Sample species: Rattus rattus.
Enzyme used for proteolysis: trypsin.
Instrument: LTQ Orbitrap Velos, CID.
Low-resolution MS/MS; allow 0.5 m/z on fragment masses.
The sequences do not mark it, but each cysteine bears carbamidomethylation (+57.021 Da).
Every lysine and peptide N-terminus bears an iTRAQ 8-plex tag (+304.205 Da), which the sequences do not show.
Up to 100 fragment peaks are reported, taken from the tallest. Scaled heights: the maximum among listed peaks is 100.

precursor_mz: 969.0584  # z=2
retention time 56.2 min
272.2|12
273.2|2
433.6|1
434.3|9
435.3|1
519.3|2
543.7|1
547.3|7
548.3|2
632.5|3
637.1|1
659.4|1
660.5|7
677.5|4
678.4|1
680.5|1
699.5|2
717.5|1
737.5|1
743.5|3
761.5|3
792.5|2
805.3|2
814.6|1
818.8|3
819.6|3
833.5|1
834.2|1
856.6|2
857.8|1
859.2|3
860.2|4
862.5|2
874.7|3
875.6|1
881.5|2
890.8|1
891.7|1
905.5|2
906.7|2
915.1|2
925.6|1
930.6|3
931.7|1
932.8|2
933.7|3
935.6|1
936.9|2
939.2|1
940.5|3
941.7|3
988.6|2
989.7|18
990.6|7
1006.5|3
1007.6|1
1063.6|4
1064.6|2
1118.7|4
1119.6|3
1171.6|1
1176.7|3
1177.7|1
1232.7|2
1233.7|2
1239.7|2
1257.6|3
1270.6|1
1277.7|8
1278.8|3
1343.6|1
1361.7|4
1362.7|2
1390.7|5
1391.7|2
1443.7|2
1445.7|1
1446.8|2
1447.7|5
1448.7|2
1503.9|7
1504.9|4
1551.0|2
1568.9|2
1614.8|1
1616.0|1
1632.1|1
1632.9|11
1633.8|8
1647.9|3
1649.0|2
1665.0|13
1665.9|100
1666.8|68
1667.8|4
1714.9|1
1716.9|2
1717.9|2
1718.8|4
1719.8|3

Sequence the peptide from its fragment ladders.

The precursor ion (m/z 969.0584, charge 2+) has a neutral mass of 1936.102 Da.

y series, C-terminal residue first, counted from water plus a proton (19.018):
y2 272.2: +253.2 = possibly P + R
y? 1063.6: +791.4 = a gap (residues unknown)
y? 1176.7: +113.1 = L/I
y? 1277.7: +101.0 = T
y? 1390.7: +113.0 = L/I
y? 1503.9: +113.2 = L/I
Last y ion to whole peptide (MH+): 433.2 = E with the terminal +304.21

Stepping through the b ions from the N-terminus, beginning from a proton (1.007):
b1 434.3: +433.3 = E with the terminal +304.21
b2 547.3: +113.0 = L/I
b3 660.5: +113.2 = L/I
b4 761.5: +101.0 = T
b5 874.7: +113.2 = L/I
b6 989.7: +115.0 = D
b7 1118.7: +129.0 = E
b8 1551.0: +432.3 = K(+304.21)
b9 1665.9: +114.9 = D
From the end of the b ladder to the whole peptide (MH+, less water): 253.2 = possibly P + R

So far the sequence reads ELLTLDEKD<gap 253.2>, with masses in place of the unread parts. L stands for leucine or isoleucine, which have the same mass.

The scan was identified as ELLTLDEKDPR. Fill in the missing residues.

Gap 253.2 -> PR (253.154)
Its calculated mass is 1936.109 Da, and the precursor gives 1936.102.

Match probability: 0.99
Explained peaks:
272.2  y(2)+
434.3  b(1)+
435.3  b(1)+ M+1
547.3  b(2)+
548.3  b(2)+ M+1
632.5  a(3)+
660.5  b(3)+
743.5  b(4)-H2O+
761.5  b(4)+
856.6  b(5)-H2O+
857.8  b(5)-H2O+ M+1
874.7  b(5)+
875.6  b(5)+ M+1
930.6  y(5)-H2O+
931.7  y(5)-H2O+ M+1
989.7  b(6)+
990.6  b(6)+ M+1
1063.6  y(6)+
1064.6  y(6)+ M+1
1118.7  b(7)+
1119.6  b(7)+ M+1
1176.7  y(7)+
1177.7  y(7)+ M+1
1277.7  y(8)+
1278.8  y(8)+ M+1
1390.7  y(9)+
1391.7  y(9)+ M+1
1503.9  y(10)+
1504.9  y(10)+ M+1
1551.0  b(8)+
1665.9  b(9)+
1666.8  b(9)+ M+1